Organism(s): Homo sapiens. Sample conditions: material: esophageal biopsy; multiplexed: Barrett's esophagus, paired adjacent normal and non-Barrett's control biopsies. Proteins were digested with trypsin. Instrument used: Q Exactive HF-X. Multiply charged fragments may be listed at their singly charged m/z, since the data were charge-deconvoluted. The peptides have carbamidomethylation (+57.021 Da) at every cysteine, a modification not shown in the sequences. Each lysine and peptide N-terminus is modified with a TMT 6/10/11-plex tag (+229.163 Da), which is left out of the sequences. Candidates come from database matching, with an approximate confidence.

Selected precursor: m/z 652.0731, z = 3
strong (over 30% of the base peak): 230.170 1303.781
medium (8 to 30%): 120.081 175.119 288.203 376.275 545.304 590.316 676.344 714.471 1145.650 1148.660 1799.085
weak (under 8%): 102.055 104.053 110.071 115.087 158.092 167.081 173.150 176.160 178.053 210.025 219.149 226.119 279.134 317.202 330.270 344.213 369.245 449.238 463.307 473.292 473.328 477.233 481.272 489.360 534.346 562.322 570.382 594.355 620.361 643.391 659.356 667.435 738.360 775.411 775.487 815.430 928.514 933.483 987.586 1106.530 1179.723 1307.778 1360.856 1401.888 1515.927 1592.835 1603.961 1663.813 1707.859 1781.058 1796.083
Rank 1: NHIIKDQLASK
Match probability: 0.90
Close rivals: -
Chemical formula: C79[13C]12H155N20[15N]3O23
Precursor mass error: -0.3 ppm
Matched intensity: 20%
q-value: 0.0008
Source protein: Transforming growth factor-beta-induced protein ig-h3 (TGFBI, Q15582)
Order not fixed by the main ion series: I4-D6
Fragment annotation: 110.071: imm. H, 230.170: cleaved tag, 344.213: b1, 376.275: y1, 463.307: y2, 481.272: b2, 534.346: y3, 594.355: b3, 775.487: y5, 1179.723: b6, 1307.778: b7, 1360.856: y8